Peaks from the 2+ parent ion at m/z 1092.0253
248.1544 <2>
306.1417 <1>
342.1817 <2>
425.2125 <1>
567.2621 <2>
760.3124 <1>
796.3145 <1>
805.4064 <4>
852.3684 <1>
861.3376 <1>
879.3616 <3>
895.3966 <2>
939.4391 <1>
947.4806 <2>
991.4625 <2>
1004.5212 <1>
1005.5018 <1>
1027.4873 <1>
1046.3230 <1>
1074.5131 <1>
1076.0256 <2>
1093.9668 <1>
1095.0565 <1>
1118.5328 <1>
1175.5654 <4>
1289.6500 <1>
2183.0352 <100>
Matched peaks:
m/z 805.4064: y7+
m/z 947.4806: y9+
m/z 1118.5328: y11+
m/z 1175.5654: y12+
m/z 939.4391: y18++
m/z 306.1417: b3+
m/z 567.2621: b5+
m/z 796.3145: b7+
m/z 895.3966: b8+
m/z 991.4625: b9-NH3+
m/z 2183.0352: precursor+
Matches: {"FSAFNNDVLGNGAANNLSETK": 0.90}
Formula: C93H143N27O34
Theoretical neutral mass: 2182.0291 Da
Error: +3.2 ppm
Share of listed intensity explained: 84%
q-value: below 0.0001
Species: Flavobacterium johnsoniae

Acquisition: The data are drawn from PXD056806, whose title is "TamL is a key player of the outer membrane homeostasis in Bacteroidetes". Species sampled: Flavobacterium johnsoniae. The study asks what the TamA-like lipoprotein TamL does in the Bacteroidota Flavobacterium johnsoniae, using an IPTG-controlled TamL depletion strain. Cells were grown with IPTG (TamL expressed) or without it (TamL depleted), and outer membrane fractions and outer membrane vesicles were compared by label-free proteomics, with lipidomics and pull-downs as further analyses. Recorded for this sample: medium: CYE medium. The peptides result from digestion with trypsin. Spectrometer: timsTOF Pro.